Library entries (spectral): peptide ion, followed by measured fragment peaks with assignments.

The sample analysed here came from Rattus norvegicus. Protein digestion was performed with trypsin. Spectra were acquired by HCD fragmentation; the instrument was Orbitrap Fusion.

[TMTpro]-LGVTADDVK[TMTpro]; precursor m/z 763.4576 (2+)
• 1480.939 [3]
• 1448.488 [2]
• 1422.779 [2]
• 1370.788 [19]
• 1370.703 [3]
• 1369.783 [10]
• 1368.781 [8]
• 1365.771 [18]
• 1365.690 [3]
• 1364.773 [7]
• 1364.685 [3]
• 1352.768 [2]
• 1349.640 [3]
• 1329.761 [2]
• 1301.685 [2]
• 1221.703 [5]
• 1175.622 [2]
• 1128.936 [2]
• 1108.616 [14] y8
• 1075.596 [6] b8
• 1054.954 [2]
• 1001.179 [2]
• 993.489 [3]
• 976.526 [28] b7
• 952.526 [13] y6
• 866.437 [2]
• 861.501 [11] b6
• 851.477 [7] y5
• 816.391 [2]
• 780.442 [5] y4
• 746.475 [6] b5
• 745.497 [3]
• 741.444 [3]
• 731.413 [8]
• 722.362 [3]
• 696.376 [3]
• 689.498 [2]
• 688.727 [2]
• 675.436 [12] b4
• 675.321 [2]
• 665.414 [17] y3
• 664.438 [6]
• 663.434 [2]
• 659.442 [2]
• 647.411 [7]
• 646.428 [21]
• 645.425 [5]
• 632.389 [5]
• 605.216 [2]
• 574.388 [18] b3
• 567.329 [2]
• 555.802 [2]
• 550.388 [23] y2
• 546.393 [7] a3
• 546.356 [3]
• 545.199 [2]
• 533.325 [3]
• 522.795 [2]
• 518.370 [36]
• 517.367 [18]
• 489.371 [4]
• 475.320 [22] b2
• 474.316 [2]
• 461.305 [2]
• 451.320 [41] y1
• 435.601 [2]
• 434.256 [3]
• 433.274 [2]
• 424.260 [2]
• 418.298 [100] b1
• 417.295 [5]
• 404.383 [2]
• 400.058 [2]
• 392.247 [3]
• 390.304 [42] a1
• 388.365 [2]
• 388.288 [8]
• 378.196 [2]
• 369.192 [2]
• 348.257 [3]
• 323.225 [4]
• 322.241 [3]
• 305.214 [45] cleaved tag
• 304.230 [3]
• 288.203 [3]
• 251.204 [2]
• 248.194 [5]
• 233.180 [11]
• 232.177 [8]
• 230.170 [36]
• 207.809 [2]
• 179.170 [4]
• 176.160 [3]
• 175.157 [2]
• 175.119 [8]
• 173.499 [25]
• 173.149 [4]
• 158.092 [3]
• 136.076 [3]
• 120.081 [3]
Assignment confidence: 0.99

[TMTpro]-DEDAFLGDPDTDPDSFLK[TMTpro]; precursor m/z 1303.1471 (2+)
• 1905.310 [2]
• 1576.800 [2]
• 1438.738 [14] y10
• 1379.624 [3] b10
• 1227.666 [3] y8 isotope
• 1226.660 [3] y8
• 1167.549 [47] b8
• 1135.530 [2]
• 1126.613 [3] y7 isotope
• 1125.609 [3] y7
• 1052.523 [9] b7
• 1039.048 [5]
• 1010.584 [63] y6
• 995.499 [21] b6
• 993.574 [4]
• 988.424 [3]
• 975.561 [3]
• 968.510 [6]
• 882.416 [51] b5
• 854.461 [3]
• 854.421 [19] a5
• 851.449 [3]
• 850.453 [3]
• 849.450 [2]
• 846.517 [3]
• 815.942 [2]
• 799.933 [2]
• 798.504 [34] y4
• 781.423 [4]
• 739.169 [2]
• 735.348 [46] b4
• 734.345 [3]
• 711.473 [10] y3
• 707.353 [7] a4
• 706.377 [3]
• 664.310 [86] b3
• 660.149 [2]
• 646.298 [4] b3-H2O
• 641.241 [4] internal PDTDPD
• 592.326 [2]
• 567.294 [3]
• 564.404 [30] y2
• 549.335 [2]
• 549.283 [14] b2
• 548.372 [3]
• 532.275 [4]
• 526.177 [3]
• 521.288 [7] a2
• 508.344 [2]
• 491.278 [6]
• 451.320 [100] y1
• 447.187 [4] internal PDSF
• 434.258 [3]
• 433.272 [3]
• 429.176 [4]
• 429.161 [17] internal DPDT
• 420.241 [39] b1
• 419.237 [3]
• 419.192 [3]
• 418.298 [3]
• 411.150 [5]
• 404.915 [2]
• 401.181 [4]
• 390.305 [3]
• 388.288 [10]
• 348.257 [4]
• 341.288 [2]
• 341.148 [2]
• 330.182 [2]
• 328.114 [2] internal DPD
• 323.225 [3]
• 322.241 [5]
• 314.134 [5] internal PDT
• 310.103 [2]
• 305.214 [29] cleaved tag
• 300.119 [6] internal PDS
• 296.124 [2] internal PDT-H2O
• 286.140 [3] internal LGD
• 282.108 [4] internal PDS-H2O
• 262.766 [2]
• 248.193 [4]
• 243.109 [2]
• 242.410 [2]
• 239.425 [2]
• 233.180 [12]
• 232.177 [9]
• 230.170 [28]
• 216.098 [2]
• 213.087 [9] internal DP
• 207.279 [2]
• 204.087 [2]
• 179.170 [4]
• 175.156 [4]
• 175.119 [6]
• 173.503 [4]
• 173.499 [38]
• 173.149 [3]
• 156.077 [3]
• 138.055 [2]
• 120.081 [3] imm(F)
Assignment confidence: 0.99

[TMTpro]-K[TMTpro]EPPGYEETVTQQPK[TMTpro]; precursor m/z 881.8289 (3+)
• 1608.829 [2]
• 1231.600 [4]
• 1204.154 [2]
• 1183.633 [2]
• 1102.508 [3]
• 1001.587 [2]
• 963.614 [3] b3
• 920.505 [3] b11^2
• 911.497 [8] b11-H2O^2
• 905.537 [9] y5
• 889.469 [4] y13^2
• 869.980 [4] b10^2
• 866.559 [19] b2
• 865.473 [25]
• 864.487 [3]
• 860.971 [4] b10-H2O^2
• 855.979 [2]
• 847.966 [3]
• 838.562 [3] a2
• 820.444 [17] b9^2
• 811.941 [6] b9-H2O^2 isotope
• 811.439 [5] b9-H2O^2
• 808.453 [8]
• 807.468 [15]
• 806.448 [5]
• 805.456 [3]
• 804.490 [3] y4
• 798.933 [5]
• 787.463 [6] y4-NH3
• 786.523 [7]
• 779.473 [3]
• 774.331 [3]
• 769.922 [18] b8^2
• 769.368 [13]
• 756.427 [4]
• 755.922 [3]
• 737.516 [7] b1
• 729.927 [3]
• 726.362 [2]
• 718.441 [9]
• 714.391 [2]
• 711.439 [3]
• 709.521 [3] a1
• 709.433 [2]
• 707.360 [2]
• 705.400 [12] b7^2
• 693.425 [27]
• 691.334 [2]
• 687.045 [2]
• 676.434 [5] y3
• 665.431 [5]
• 659.404 [10] y3-NH3
• 658.421 [5] y3-H2O
• 648.415 [4]
• 645.425 [20]
• 640.877 [6] b6^2
• 626.882 [5]
• 586.155 [2]
• 576.231 [3] internal PGYEE
• 559.347 [5] b5^2
• 548.373 [100] y2
• 547.369 [3]
• 546.357 [62]
• 524.729 [2]
• 518.362 [12]
• 508.341 [3]
• 491.315 [2]
• 482.310 [3] b3^2
• 451.320 [33] y1
• 433.783 [17] b2^2
• 433.273 [79]
• 420.242 [3]
• 419.786 [6]
• 418.299 [4]
• 405.278 [15]
• 404.282 [2]
• 392.246 [2]
• 388.288 [7]
• 369.263 [4] b1^2
• 355.264 [2]
• 323.225 [8]
• 322.242 [4]
• 320.670 [2]
• 319.209 [2]
• 305.222 [2]
• 305.215 [26] cleaved tag
• 279.153 [3]
• 248.194 [3]
• 233.180 [7]
• 232.177 [4]
• 230.170 [27]
• 230.114 [5]
• 213.768 [2]
• 213.488 [2]
• 179.170 [2]
• 176.160 [3]
• 175.119 [2]
• 173.499 [44]
• 173.150 [3]
• 173.092 [4]
Assignment confidence: 0.99

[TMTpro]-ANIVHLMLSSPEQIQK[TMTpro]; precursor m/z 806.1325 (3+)
• 1334.764 [1] y9 isotope
• 1333.764 [1] y9
• 1220.680 [3] y8
• 1196.713 [1] b8
• 1133.649 [2] y7
• 1083.629 [3] b7
• 1046.616 [10] y6
• 1029.590 [1] y6-NH3
• 952.589 [4] b6
• 949.564 [2] y5
• 839.505 [9] b5
• 820.521 [4] y4
• 811.511 [2] a5
• 803.495 [2] y4-NH3
• 702.447 [60] b4
• 701.444 [2]
• 692.462 [10] y3
• 676.887 [2] b10-H2O^2
• 674.452 [4] y3-H2O
• 668.384 [2]
• 667.883 [2]
• 642.377 [2] b9^2
• 633.371 [5] b9-H2O^2
• 603.378 [32] b3
• 602.376 [1]
• 598.861 [7] b8^2
• 579.378 [23] y2
• 575.383 [7] a3
• 562.352 [8] y2-NH3
• 561.368 [2] y2-H2O
• 542.319 [18] b7^2
• 528.321 [2]
• 523.812 [1] y6^2
• 495.275 [1] internal HLML
• 490.294 [17] b2
• 476.798 [48] b6^2
• 476.298 [1]
• 468.245 [2] internal PEQI
• 462.801 [6]
• 462.300 [1] a2
• 451.320 [26] y1
• 450.317 [1]
• 442.193 [2] internal SPEQ
• 440.250 [1]
• 420.256 [100] b5^2
• 419.755 [3]
• 406.259 [7]
• 401.759 [2]
• 398.262 [2]
• 388.288 [5]
• 382.191 [2] internal HLM
• 376.252 [5] b1
• 364.180 [4]
• 355.161 [14] internal PEQ
• 351.727 [4]
• 350.218 [2] internal IVH
• 348.256 [1] a1
• 331.161 [1]
• 314.135 [1] internal SPE
• 305.214 [7] cleaved tag
• 302.193 [2]
• 258.108 [1] internal EQ
• 251.150 [7] internal HL
• 245.132 [2] internal LM
• 244.129 [2]
• 243.109 [2]
• 242.150 [1] internal QI
• 240.098 [1] internal EQ-H2O
• 237.135 [1] internal VH
• 233.180 [2]
• 232.177 [1]
• 230.170 [5]
• 227.103 [6] internal PE
• 223.155 [4] internal HL-CO
• 217.137 [2] internal LM-CO
• 214.155 [1] internal QI-CO
• 199.108 [3] internal PE-CO
• 197.128 [2]
• 173.502 [1]
• 169.134 [1]
• 157.097 [1]
• 120.081 [1]
Assignment confidence: 0.99

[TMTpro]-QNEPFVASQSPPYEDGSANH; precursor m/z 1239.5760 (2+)
• 1374.697 [9] b10-H2O
• 1305.673 [12] b9
• 1274.324 [7]
• 1177.616 [14] b8
• 1173.478 [6] y11
• 1143.750 [6]
• 1143.686 [8]
• 1143.618 [46]
• 1141.613 [45]
• 1090.582 [23] b7
• 1086.447 [66] y10
• 1069.426 [14] y10-NH3
• 1068.434 [10] y10-H2O
• 1050.424 [5]
• 1019.547 [36] b6
• 1000.385 [6]
• 991.551 [12] a6
• 989.393 [15] y9
• 972.368 [8] y9-NH3
• 949.392 [9]
• 932.363 [8]
• 931.377 [17]
• 920.479 [40] b5
• 892.484 [16] a5
• 892.348 [6] y8
• 834.325 [9]
• 825.022 [5]
• 799.324 [8]
• 789.442 [6]
• 789.340 [5]
• 773.409 [9] b4
• 746.299 [9]
• 729.278 [10] y7
• 728.289 [9]
• 676.358 [100] b3
• 675.357 [7]
• 670.234 [5]
• 648.363 [27] a3
• 623.843 [5]
• 602.245 [28] internal PPYED
• 600.237 [23] y6
• 583.209 [10] y6-NH3
• 575.997 [5]
• 547.316 [32] b2
• 510.712 [5]
• 510.276 [5]
• 505.410 [5]
• 487.219 [20] internal PPYE
• 485.210 [32] y5
• 467.199 [6] y5-H2O
• 460.743 [5]
• 459.224 [7]
• 451.320 [7]
• 433.273 [38] b1
• 432.269 [6]
• 428.188 [5] y4
• 405.276 [10] a1
• 358.176 [11] internal PPY
• 344.197 [5] internal PFV
• 342.900 [5]
• 341.156 [9] y3
• 330.181 [6]
• 324.130 [5] y3-NH3
• 322.241 [6]
• 314.839 [5]
• 312.687 [4]
• 305.214 [10] cleaved tag
• 299.067 [5]
• 297.030 [4]
• 291.445 [4]
• 275.463 [4]
• 270.120 [18] y2
• 253.093 [11] y2-NH3
• 252.381 [4]
• 252.109 [11] y2-H2O
• 236.066 [5]
• 235.783 [4]
• 235.083 [6]
• 233.180 [7]
• 233.128 [6]
• 230.170 [12]
• 229.742 [5]
• 225.098 [6]
• 217.134 [5]
• 216.098 [7] internal SQ
• 208.965 [5]
• 204.613 [4]
• 204.325 [4]
• 204.087 [13]
• 185.760 [4]
• 175.119 [4]
• 173.501 [32]
• 168.066 [7]
• 162.152 [4]
• 161.396 [3]
• 156.077 [56] y1
• 143.734 [4]
• 138.055 [13]
• 137.214 [3]
• 136.069 [4]
Assignment confidence: 0.99

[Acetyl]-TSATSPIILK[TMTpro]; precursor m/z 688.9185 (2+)
• 1076.708 [2]
• 975.660 [8]
• 974.656 [2] y6
• 888.627 [37]
• 887.624 [23] y5
• 870.617 [1]
• 799.427 [2]
• 791.575 [7]
• 790.571 [5] y4
• 701.354 [2]
• 677.488 [46] y3
• 663.400 [5]
• 569.256 [3] b6-H2O
• 566.348 [2]
• 564.404 [83] y2
• 563.401 [2]
• 552.249 [2]
• 551.246 [2]
• 547.341 [6]
• 507.274 [7]
• 506.772 [3]
• 484.763 [2]
• 472.204 [28] b5-H2O
• 454.193 [15]
• 451.320 [100] y1
• 450.754 [3]
• 450.253 [3]
• 449.751 [2]
• 444.818 [3]
• 444.316 [2] y5^2
• 444.209 [5]
• 437.312 [2] internal PIIL
• 436.183 [4]
• 435.754 [2]
• 426.198 [3]
• 418.298 [5]
• 411.260 [5] internal SPII
• 409.318 [1]
• 403.182 [11] b4
• 400.719 [16]
• 400.217 [12]
• 399.223 [2] internal TSPI
• 393.249 [1]
• 391.713 [1]
• 390.303 [2]
• 388.288 [7]
• 385.172 [50] b4-H2O
• 383.265 [1]
• 367.161 [11]
• 364.726 [2]
• 363.203 [1]
• 359.156 [2]
• 357.177 [2] internal ATSP
• 349.151 [8]
• 342.703 [4]
• 341.145 [2]
• 332.204 [2]
• 329.146 [5]
• 324.228 [18] internal PII
• 323.225 [2]
• 323.135 [4]
• 311.135 [4]
• 305.214 [14] cleaved tag
• 302.135 [22] b3
• 301.151 [2]
• 298.176 [12] internal SPI
• 284.124 [41] b3-H2O
• 280.166 [3] internal SPI-H2O
• 276.216 [2]
• 274.140 [3] a3
• 268.129 [3]
• 266.113 [11]
• 260.124 [8] internal SAT
• 256.129 [8]
• 253.093 [2]
• 242.113 [45] internal SAT-H2O
• 238.119 [4]
• 233.180 [4]
• 232.177 [2]
• 231.098 [3] b2
• 230.170 [12]
• 227.175 [2] internal II
• 224.103 [2]
• 222.087 [2]
• 214.119 [3]
• 213.087 [40] b2-H2O
• 211.144 [38] internal PI
• 200.139 [2]
• 199.180 [5] internal II-CO
• 195.076 [34]
• 185.092 [7] internal SP
• 183.149 [44] internal PI-CO
• 173.498 [5]
• 173.092 [4] internal AT
• 171.076 [23]
• 159.077 [4] internal SA
• 157.097 [3] internal SP-CO
• 155.082 [2] internal AT-H2O
• 153.066 [2]
• 144.066 [3] b1
Assignment confidence: 0.99